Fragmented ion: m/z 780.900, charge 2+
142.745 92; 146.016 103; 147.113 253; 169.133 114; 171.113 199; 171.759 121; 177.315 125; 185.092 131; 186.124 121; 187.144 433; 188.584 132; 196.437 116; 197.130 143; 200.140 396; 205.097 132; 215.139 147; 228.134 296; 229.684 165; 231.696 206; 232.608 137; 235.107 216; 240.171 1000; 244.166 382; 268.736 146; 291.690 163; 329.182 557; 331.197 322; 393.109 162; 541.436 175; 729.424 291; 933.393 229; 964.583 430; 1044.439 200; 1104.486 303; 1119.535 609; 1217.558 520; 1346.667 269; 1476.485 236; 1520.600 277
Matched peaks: y1 +K 147.113; y2 +P 244.166; y3 +S 331.197; y10 1119.535; y12 +NL 1346.667; b2 +TL 215.139; b3 +N 329.182; b2-H2O 197.130; a2 187.144
Best match: TLNLDMTDQVVSPK (90%)
Modifications: none | Calculated mass: 1559.7865 Da | Share of listed intensity explained: 31% | Backbone bonds with an ion: 6 of 13 | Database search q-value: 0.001 | Organism: Mus musculus | Order not shown by the fragments: T1-L2, D5-V11

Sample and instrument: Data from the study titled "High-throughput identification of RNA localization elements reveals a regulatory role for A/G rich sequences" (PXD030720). Origin (species): Mus musculus. The study identifies RNA sequence elements in mouse 3′ UTRs that direct transcripts to neurites, using a massively parallel reporter assay in neuronal cell lines. Proteins binding the identified localization elements were found by pull-down with desthiobiotinylated RNA probes from lysates of differentiated CAD or N2a cells, followed by LC-MS/MS. Conditions of this sample: material: RNA pull-down eluate from differentiated neuronal cell lysate; extract: desthiobiotinylated RNA affinity purification. Digestion: trypsin. Run on Q Exactive HF. These are deconvoluted peaks, so an ion of higher charge, the precursor included, can appear at its 1+ m/z.